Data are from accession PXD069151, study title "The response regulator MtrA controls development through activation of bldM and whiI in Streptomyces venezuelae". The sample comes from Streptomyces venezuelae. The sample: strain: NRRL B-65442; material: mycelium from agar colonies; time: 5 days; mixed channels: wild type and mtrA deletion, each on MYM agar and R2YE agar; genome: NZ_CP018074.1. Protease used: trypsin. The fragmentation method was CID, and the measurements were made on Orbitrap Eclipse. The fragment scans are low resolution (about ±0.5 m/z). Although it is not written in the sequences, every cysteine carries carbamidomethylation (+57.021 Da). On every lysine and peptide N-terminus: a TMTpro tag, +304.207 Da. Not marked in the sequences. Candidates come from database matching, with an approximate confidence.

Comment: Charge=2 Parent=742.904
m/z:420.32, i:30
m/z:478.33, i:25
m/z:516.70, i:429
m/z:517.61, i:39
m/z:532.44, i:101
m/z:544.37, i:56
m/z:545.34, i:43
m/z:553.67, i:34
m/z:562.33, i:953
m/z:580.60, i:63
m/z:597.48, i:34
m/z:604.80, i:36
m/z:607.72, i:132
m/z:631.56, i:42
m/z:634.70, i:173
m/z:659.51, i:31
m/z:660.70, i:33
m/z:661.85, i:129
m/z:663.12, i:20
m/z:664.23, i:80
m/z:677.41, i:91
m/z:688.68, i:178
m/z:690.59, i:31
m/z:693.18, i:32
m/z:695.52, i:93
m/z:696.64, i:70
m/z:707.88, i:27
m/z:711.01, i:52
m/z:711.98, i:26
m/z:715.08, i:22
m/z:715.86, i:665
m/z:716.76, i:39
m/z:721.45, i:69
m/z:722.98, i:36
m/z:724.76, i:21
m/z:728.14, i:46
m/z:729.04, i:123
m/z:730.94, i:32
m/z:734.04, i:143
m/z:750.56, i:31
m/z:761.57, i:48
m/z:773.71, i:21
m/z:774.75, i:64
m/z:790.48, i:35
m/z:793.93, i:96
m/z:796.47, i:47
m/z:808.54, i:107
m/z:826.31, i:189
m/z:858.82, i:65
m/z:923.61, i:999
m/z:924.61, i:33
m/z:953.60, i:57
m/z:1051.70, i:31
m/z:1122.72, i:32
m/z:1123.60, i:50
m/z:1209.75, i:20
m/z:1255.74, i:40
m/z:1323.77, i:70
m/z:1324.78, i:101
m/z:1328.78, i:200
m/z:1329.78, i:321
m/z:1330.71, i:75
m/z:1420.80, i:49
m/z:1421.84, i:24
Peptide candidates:
* GGIYLDQASTR, firm, 99%
Modified residues: only the fixed ones
Elemental formula: C58[13C]7H106N16[15N]2O21
Share of listed intensity explained: 39%
Cleavages seen: 8 of 10
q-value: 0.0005
Protein match: DUF5667 domain-containing protein (DEJ46_22505, A0A5P2ATK3)
Location: 171-181
Taxon: Streptomyces venezuelae
Neutral mass: 1483.793 Da
Order taken from the database: G2-I3, T10-R11
Peaks accounted for: b6 = 923.61 | y5 = 562.33 | prec-H2O^2 = 734.04 | b5 = 808.54 | b3 = 532.44 | b4 = 695.52 | y6 = 677.41 | y8 = 953.60 | y5-H2O = 544.37 | y10 = 1123.60 | b6 13C = 924.61 | b8 = 1122.72 | b7 = 1051.70 | b9 = 1209.75